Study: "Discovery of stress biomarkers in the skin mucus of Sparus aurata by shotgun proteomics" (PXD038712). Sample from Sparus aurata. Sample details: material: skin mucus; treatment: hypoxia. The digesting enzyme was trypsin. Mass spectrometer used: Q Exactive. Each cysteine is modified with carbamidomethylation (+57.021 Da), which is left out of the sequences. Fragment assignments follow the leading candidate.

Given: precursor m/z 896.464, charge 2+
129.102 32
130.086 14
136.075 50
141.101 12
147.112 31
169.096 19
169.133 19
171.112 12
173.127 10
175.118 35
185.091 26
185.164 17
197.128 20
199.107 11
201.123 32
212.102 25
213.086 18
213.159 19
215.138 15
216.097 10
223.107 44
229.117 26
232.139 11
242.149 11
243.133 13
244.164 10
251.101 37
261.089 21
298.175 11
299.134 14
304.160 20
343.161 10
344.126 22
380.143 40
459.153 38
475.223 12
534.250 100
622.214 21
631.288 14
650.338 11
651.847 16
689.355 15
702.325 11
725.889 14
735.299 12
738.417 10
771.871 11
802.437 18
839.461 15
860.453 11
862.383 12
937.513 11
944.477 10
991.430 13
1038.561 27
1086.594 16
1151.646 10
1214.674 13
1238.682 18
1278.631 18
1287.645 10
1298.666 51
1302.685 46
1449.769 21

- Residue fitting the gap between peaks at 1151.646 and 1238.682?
  They sit 87.036 apart, and that matches serine (S) (residue mass 87.032).

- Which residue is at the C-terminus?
  K, that is, lysine.

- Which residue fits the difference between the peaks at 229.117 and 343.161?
  The distance between the peaks is 114.044, which fits the residue mass of asparagine (N), 114.043.

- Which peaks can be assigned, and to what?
  147.112 y1 +K
738.417 y6
937.513 y8 +AQ
1038.561 y9 +T
1151.646 y10 +L
1238.682 y11 +S
1449.769 y13 +PN
229.117 b2 +VE
343.161 b3 +N
129.102 y1-H2O
130.086 y1-NH3
201.123 a2

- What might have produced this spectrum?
  VENPNSLTAQSFMLLK
Reliability: 90%

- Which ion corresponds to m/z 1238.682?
  That's y11 at m/z 1238.682, in other words the last 11 residues (SLTAQSFMLLK), charge 1+.

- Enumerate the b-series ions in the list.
  b2 and b3.

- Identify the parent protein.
  Ankyrin 3 (ANK3, A0A671XW42), residues 1386 to 1401.

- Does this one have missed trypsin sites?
  It has none.